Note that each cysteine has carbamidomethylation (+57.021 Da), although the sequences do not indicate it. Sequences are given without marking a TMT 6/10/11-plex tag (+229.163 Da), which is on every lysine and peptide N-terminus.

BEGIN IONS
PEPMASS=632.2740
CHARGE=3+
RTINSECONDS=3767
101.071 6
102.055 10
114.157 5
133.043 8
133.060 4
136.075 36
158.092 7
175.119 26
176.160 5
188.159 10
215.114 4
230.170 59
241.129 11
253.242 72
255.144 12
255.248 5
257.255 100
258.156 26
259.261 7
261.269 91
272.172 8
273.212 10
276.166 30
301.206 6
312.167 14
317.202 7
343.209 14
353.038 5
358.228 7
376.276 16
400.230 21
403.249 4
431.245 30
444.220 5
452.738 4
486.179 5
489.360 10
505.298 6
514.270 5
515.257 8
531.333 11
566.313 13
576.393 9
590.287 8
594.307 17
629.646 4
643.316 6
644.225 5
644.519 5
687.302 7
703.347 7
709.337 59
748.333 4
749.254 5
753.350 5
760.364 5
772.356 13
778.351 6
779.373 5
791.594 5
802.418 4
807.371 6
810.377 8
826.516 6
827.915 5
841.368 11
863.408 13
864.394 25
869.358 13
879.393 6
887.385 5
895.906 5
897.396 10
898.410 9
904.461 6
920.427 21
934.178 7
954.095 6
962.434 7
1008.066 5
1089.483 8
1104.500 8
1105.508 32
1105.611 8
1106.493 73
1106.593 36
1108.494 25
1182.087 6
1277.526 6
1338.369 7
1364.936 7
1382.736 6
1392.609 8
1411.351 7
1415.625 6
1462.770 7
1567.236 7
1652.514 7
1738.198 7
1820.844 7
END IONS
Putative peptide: SNYDCESGYQADTR
Probability correct: 99%
Mods: only the fixed ones | Calculated monoisotopic mass: 1893.8002 Da | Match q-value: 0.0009 | Observed mass: 1893.800 Da | Residues the ladder does not order: Q10-D12
Assignments: 101.07 (immonium Q), 102.06 (immonium E), 133.04 (immonium C(cam)), 136.08 (immonium Y), 158.09 (y1-NH3), 175.12 (y1), 230.17 (tag ion), 258.16 (y2-H2O), 276.17 (y2), 317.20 (b1), 403.25 (a2), 431.25 (b2), 444.22 (y4-H2O), 566.31 (a3), 590.29 (y5), 594.31 (b3), 709.34 (b4), 753.35 (y6), 810.38 (y7), 841.37 (a5), 869.36 (b5), 879.39 (y8-H2O), 897.40 (y8)

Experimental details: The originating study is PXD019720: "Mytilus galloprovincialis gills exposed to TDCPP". Sample organism: Mytilus galloprovincialis. Sample details: run type: fraction series; material: gills; mixed conditions: control, solvent control (acetone) and TDCPP 10 µg/L at 7 and 28 days; extract: high pH reversed-phase peptide fraction; fraction: fraction 1. The protein sample was treated with trypsin for digestion. Which instrument? LTQ Orbitrap Elite.